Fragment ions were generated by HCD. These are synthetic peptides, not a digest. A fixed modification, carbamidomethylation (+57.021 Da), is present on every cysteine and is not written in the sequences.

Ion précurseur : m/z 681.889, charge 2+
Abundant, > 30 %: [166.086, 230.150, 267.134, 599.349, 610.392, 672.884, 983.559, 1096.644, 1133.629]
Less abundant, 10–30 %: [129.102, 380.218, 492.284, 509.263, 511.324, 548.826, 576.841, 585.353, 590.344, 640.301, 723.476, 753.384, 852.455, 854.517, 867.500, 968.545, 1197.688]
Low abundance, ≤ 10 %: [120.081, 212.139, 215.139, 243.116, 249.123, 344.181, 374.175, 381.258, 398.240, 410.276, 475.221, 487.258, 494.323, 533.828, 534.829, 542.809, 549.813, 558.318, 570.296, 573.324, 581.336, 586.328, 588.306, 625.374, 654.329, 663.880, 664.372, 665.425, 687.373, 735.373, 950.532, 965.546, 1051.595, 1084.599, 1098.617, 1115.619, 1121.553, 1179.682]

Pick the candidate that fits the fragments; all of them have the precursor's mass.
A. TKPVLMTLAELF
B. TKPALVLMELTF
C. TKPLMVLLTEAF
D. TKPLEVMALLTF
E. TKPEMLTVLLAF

B
Counting the matched b and y ions gives 7 for A, 21 for B, 5 for C, 11 for D and 5 for E.

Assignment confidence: very high
Peak annotations:
120.081,Imm-F
166.086,y1
212.139,b2-H2O
215.139,int(LT)
230.150,b2
249.123,y2-H2O
267.134,y2
344.181,int(ELT)
374.175,int(LME)
380.218,y3
398.240,b4
410.276,int(KPAL)
475.221,int(MELT)
487.258,int(LMEL)
492.284,b9++
509.263,y4
511.324,b5
548.826,b10++
590.344,b11-H2O++
599.349,b11++
610.392,b6
625.374,int(PALVLM)
640.301,y5
672.884,parent-H2O++
723.476,b7
735.373,y6-H2O
753.384,y6
852.455,y7
854.517,b8
965.546,y8
983.559,b9
1096.644,b10
1115.619,y10-H2O
1133.629,y10
1179.682,b11-H2O
1197.688,b11